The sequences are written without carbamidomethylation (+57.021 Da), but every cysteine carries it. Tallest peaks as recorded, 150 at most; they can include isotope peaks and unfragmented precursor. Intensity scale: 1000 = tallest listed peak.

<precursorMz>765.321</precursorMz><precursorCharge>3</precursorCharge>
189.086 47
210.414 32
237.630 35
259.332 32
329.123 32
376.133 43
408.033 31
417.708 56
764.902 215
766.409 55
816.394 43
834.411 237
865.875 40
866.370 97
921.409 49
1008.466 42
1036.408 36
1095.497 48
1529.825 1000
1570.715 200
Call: STCSQCPAGSYSSSPGSASCKK [high, 90%]
Chemical formula: C89H144N28O37S3 | Theoretical neutral mass: 2292.9409 Da | Explained intensity: 30% | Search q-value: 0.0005 | Source protein: MRH domain-containing protein (NEMVEDRAFT_v1g244980, A7SFU0) | Location: 262-283 | Measured neutral mass: 2292.941 Da
Peak annotations: b2 189.086; y8++ 417.708; y8-H2O 816.394; y8 834.411; y17++ 865.875; y10 1008.466; y11 1095.497; y16 1570.715

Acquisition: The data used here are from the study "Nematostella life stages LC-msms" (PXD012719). The sample under study is from Nematostella vectensis. The protease here was trypsin. Instrument: Q Exactive. Fragments with a clear isotope pattern were recalculated as singly charged ions.